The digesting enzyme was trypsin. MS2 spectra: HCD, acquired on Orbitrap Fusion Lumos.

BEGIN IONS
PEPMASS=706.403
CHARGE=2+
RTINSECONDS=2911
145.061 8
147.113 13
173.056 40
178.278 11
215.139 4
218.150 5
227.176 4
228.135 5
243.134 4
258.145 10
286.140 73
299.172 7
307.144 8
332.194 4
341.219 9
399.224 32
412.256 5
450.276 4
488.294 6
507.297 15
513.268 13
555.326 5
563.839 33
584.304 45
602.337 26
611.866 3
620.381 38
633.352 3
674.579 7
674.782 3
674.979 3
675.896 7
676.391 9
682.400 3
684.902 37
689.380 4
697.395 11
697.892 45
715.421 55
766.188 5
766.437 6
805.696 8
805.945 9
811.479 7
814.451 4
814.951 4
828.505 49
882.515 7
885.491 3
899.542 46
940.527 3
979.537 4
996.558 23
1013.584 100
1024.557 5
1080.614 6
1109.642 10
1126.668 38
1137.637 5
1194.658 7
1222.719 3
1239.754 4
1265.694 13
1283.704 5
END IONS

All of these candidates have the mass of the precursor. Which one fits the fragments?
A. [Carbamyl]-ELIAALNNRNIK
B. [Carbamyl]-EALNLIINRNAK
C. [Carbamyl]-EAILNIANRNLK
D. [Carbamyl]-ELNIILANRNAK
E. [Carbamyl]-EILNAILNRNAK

Option E, [Carbamyl]-EILNAILNRNAK.

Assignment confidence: very likely, 90%
Annotated peaks: {"y1": 147.113, "y2": 218.150, "y3": 332.194, "y4": 488.294, "y5": 602.337, "y6": 715.421, "y7": 828.505, "y8": 899.542, "y8++": 450.276, "y9": 1013.584, "y9++": 507.297, "y10": 1126.668, "y10++": 563.839, "y11": 1239.754, "y11++": 620.381, "b1": 173.056, "b2": 286.140, "b3": 399.224, "b4": 513.268, "b5": 584.304, "b6": 697.395, "b9": 1080.614, "b10": 1194.658, "b11": 1265.694, "b11++": 633.352, "y7-NH3": 811.479, "y8-NH3": 882.515, "y9-NH3": 996.558, "y10-NH3": 1109.642, "y10-NH3++": 555.326, "y11-NH3": 1222.719, "y11-NH3++": 611.866, "a1": 145.061, "a2": 258.145, "parent-NH3++": 697.892, "int. IL": 227.176, "int. LN": 228.135, "int. LNA": 299.172, "int. ILN": 341.219, "int. ILNA": 412.256}